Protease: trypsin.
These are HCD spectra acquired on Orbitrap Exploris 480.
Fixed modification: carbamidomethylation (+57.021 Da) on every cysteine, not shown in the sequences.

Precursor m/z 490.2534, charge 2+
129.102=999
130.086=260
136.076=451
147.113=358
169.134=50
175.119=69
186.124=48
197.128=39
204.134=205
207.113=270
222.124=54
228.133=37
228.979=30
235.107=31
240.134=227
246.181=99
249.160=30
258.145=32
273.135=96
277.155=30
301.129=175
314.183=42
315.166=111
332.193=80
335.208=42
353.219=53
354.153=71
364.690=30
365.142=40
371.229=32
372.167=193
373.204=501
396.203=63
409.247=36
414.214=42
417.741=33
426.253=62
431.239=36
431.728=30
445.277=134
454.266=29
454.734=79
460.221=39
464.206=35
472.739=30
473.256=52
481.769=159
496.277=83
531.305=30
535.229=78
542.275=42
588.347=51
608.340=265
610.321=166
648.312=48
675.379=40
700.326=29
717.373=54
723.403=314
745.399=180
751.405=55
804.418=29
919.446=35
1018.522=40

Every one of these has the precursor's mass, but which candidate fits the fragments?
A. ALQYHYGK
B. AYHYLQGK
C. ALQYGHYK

It is B, AYHYLQGK.

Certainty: secure
Interpreted peaks:
  129.102 y1-H2O
  130.086 y1-NH3
  136.076 Y immonium
  147.113 y1
  186.124 y2-H2O
  204.134 y2
  207.113 a2
  235.107 b2
  249.160 int. YL-CO
  273.135 int. YH-CO
  277.155 int. YL
  301.129 int. YH
  314.183 y3-H2O
  315.166 y3-NH3
  332.193 y3
  354.153 b3-H2O
  364.690 y6-NH3 2+
  372.167 b3
  373.204 y6 2+
  414.214 int. HYL
  445.277 y4
  454.734 y7 2+
  535.229 b4
  542.275 int. HYLQ
  608.340 y5
  648.312 b5
  745.399 y6